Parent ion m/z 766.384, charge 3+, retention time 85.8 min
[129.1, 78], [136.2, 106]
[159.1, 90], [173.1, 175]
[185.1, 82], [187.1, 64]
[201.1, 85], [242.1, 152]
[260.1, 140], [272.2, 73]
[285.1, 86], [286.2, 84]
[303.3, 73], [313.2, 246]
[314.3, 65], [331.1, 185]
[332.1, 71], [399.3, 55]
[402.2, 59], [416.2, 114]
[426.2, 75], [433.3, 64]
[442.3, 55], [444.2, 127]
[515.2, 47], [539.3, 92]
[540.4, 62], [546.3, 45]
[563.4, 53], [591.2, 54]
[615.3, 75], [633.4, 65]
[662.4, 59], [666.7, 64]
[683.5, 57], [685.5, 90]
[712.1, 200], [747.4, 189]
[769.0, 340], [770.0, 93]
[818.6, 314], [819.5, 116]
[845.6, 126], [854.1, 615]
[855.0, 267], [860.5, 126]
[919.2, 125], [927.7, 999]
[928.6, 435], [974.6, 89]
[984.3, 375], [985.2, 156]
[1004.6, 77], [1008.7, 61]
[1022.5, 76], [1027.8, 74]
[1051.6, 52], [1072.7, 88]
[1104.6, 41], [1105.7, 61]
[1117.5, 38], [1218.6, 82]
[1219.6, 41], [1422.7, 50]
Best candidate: GDSALFAVNGFNMLINGGSERK
Estimated confidence: 0.99
Not ruled out: none
Calculated monoisotopic mass: 2296.1270 Da; Explained intensity: 61%; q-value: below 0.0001; Protein match: Microtubule-associated protein 1B (Map1b, P14873); Protein positions: 270-291; Species: Mus musculus; Stretches of unproven order: G1-D2, M13-L14, G17-E20, R21-K22
Fragment assignments: 129.1 y1-H2O | 173.1 b2 | 242.1 b3-H2O | 260.1 b3 | 285.1 y2-H2O | 303.3 y2 | 313.2 b4-H2O | 331.1 b4 | 416.2 a5 | 426.2 b5-H2O | 444.2 b5 | 591.2 b6 | 615.3 y6-H2O | 633.4 y6 | 662.4 b7 | 683.5 y12++ | 712.1 y13++ | 747.4 y7 | 769.0 y14++ | 818.6 y15++ | 854.1 y16++ | 860.5 y8 | 927.7 y17++ | 984.3 y18++ | 1104.6 y10 | 1218.6 y11 | 1219.6 y11 13C | 1422.7 y13

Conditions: Organism: Mus musculus. The sample: strain: Swiss; material: brain synaptic membrane fraction; time: postnatal day 15. The proteins had been digested by trypsin. For these measurements the instrument was Orbitrap Fusion and fragmentation was done by HCD. Fragment m/z values are accurate only to about 0.5.